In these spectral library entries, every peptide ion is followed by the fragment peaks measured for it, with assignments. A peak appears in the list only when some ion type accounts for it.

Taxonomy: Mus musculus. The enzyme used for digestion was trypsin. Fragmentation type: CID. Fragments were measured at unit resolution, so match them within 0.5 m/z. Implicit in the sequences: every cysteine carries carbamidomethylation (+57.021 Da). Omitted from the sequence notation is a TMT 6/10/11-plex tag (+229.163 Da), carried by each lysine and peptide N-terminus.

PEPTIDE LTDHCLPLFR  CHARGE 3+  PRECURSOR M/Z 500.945
348.6:19.25 "b4^2"
403.1:5.94 "y6^2"
428.7:53.81 "b5^2"
444.3:40.70 "b2"
471.5:27.78 "y7^2"
485.2:56.84 "b6^2"
494.9:100.00 "prec-18^3"
532.2:68.60 "y4"
533.2:11.83 "y4+i"
559.1:21.53 "b3"
560.1:4.94 "b3+i"
590.2:5.60 "b8^2"
645.1:23.10 "y5"
646.3:5.94 "y5+i"
696.2:11.02 "b4"
805.2:14.12 "y6"
806.2:3.48 "y6+i"
Certainty: 99%

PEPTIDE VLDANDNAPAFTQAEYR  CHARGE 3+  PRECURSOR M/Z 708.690
338.1:6.38 "y2"
467.1:2.98 "y3"
486.3:16.69 "b7^2"
521.9:100.00 "b8^2"
538.1:5.22 "y4"
541.9:83.30 "y9^2"
577.1:4.17 "y10^2"
606.1:10.35 "b10^2"
679.7:12.46 "b11^2"
742.2:3.43 "b5"
767.1:9.14 "y6"
768.2:3.16 "y6+i"
857.2:3.01 "b6"
894.0:11.64 "b15^2"
914.2:4.87 "y7"
915.3:3.49 "y7+i"
1042.2:30.44 "b8"
1043.4:20.85 "b8+i"
1082.2:25.10 "y9"
Certainty: 99%